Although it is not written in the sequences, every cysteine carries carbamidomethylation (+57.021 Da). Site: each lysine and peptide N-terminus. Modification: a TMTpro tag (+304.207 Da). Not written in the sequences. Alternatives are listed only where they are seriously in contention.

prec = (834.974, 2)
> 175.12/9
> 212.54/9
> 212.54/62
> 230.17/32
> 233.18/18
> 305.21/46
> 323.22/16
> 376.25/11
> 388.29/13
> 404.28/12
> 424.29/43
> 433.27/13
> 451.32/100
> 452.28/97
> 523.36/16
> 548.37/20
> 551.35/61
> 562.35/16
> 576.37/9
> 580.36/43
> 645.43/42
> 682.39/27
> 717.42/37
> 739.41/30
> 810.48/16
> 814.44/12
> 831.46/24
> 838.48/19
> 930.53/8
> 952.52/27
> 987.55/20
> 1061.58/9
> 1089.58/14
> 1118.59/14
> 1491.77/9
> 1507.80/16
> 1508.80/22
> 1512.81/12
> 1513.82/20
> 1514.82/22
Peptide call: FVMGVNHEK, 0.99
Mods: only the fixed ones
Formula: C63[13C]14H123N15[15N]4O19S
Calculated mass: 1667.9314 Da
Matched intensity: 65%
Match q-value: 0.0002
Observed mass: 1667.933 Da
What each peak is:
> 175.12/9 "?"
> 212.54/9 "?"
> 212.54/62 "?"
> 230.17/32 "?"
> 233.18/18 "?"
> 305.21/46 "cleaved tag"
> 323.22/16 "?"
> 376.25/11 "?"
> 388.29/13 "?"
> 404.28/12 "?"
> 424.29/43 "a1"
> 433.27/13 "?"
> 451.32/100 "y1"
> 452.28/97 "b1"
> 523.36/16 "a2"
> 548.37/20 "?"
> 551.35/61 "b2"
> 562.35/16 "y2-H2O"
> 576.37/9 "?"
> 580.36/43 "y2"
> 645.43/42 "?"
> 682.39/27 "b3"
> 717.42/37 "y3"
> 739.41/30 "b4"
> 810.48/16 "a5"
> 814.44/12 "y4-NH3"
> 831.46/24 "y4"
> 838.48/19 "b5"
> 930.53/8 "y5"
> 952.52/27 "b6"
> 987.55/20 "y6"
> 1061.58/9 "a7"
> 1089.58/14 "b7"
> 1118.59/14 "y7"
> 1491.77/9 "?"
> 1507.80/16 "?"
> 1508.80/22 "?"
> 1512.81/12 "?"
> 1513.82/20 "?"
> 1514.82/22 "?"

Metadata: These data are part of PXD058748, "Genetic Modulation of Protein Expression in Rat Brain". Origin (species): Rattus norvegicus. The digestion used trypsin. Mass spectrometer: Orbitrap Fusion. Fragmentation method: HCD.